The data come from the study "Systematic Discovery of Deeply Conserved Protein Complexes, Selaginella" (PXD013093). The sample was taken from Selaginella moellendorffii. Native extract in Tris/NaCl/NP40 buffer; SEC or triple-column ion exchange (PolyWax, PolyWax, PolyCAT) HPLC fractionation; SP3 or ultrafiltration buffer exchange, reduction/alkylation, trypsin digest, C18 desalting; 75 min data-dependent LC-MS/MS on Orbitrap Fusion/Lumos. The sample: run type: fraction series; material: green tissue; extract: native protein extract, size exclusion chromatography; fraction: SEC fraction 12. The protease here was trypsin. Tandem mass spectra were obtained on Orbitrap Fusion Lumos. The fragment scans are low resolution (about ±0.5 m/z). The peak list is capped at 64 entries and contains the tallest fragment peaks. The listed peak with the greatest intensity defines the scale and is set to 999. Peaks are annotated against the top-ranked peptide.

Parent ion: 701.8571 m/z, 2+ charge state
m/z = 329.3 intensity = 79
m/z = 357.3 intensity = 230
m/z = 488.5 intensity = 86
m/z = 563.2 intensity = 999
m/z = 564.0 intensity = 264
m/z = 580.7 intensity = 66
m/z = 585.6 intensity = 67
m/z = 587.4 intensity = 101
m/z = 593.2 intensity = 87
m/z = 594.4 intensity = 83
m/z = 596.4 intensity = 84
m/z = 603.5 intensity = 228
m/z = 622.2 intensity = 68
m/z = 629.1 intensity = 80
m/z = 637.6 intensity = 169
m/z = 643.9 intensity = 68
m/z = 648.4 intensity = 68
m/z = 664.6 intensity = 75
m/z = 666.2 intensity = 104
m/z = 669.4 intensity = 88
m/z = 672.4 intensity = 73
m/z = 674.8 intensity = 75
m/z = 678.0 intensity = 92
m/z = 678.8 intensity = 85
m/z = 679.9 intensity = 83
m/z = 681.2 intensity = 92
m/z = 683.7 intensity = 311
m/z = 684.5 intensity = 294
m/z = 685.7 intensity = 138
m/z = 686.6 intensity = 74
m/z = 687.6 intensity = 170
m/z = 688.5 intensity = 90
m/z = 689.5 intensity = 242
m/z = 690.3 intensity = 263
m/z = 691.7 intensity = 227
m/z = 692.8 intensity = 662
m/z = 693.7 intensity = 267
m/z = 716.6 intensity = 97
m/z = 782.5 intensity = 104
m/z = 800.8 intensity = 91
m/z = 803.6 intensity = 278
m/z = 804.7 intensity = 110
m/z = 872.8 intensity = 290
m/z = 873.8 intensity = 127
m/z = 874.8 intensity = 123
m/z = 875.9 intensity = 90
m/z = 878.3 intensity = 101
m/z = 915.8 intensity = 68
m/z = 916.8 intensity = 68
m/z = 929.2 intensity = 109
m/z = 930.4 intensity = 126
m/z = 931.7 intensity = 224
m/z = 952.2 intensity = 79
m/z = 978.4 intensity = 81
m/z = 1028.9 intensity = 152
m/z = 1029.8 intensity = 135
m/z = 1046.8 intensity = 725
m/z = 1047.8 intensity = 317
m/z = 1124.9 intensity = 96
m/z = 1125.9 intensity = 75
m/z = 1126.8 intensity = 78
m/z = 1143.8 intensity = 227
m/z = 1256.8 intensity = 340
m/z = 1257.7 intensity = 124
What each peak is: y4 at 488.5, y5 at 603.5, y6 at 716.6, y7 at 803.6, y8 at 931.7, y9 at 1046.8, y10(2+) at 580.7, y11(2+) at 637.6, b3 at 357.3, b6 at 687.6, b10 at 1143.8, b11 at 1256.8, y5-18 at 585.6, b6-18 at 669.4, b7-18 at 782.5, a3 at 329.3, precursor-18(2+) at 692.8, b6 iso1 at 688.5, y7 iso1 at 804.7, y9 iso1 at 1047.8, b11 iso1 at 1257.7
Assignment: (ac)-SNIDQSLDDIIK
Confidence: high, 99%
Elemental formula: C59H99N15O24; Monoisotopic mass: 1401.6987 Da; Precursor error: +0.6 ppm; Share of listed intensity explained: 42%; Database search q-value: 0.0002; Protein match: RRM domain-containing protein (SELMODRAFT_87004, D8R7W2); Protein positions: 2-13; Protein's organism: Selaginella moellendorffii; Measured neutral mass: 1401.700 Da; Order not shown by the fragments: D9-I10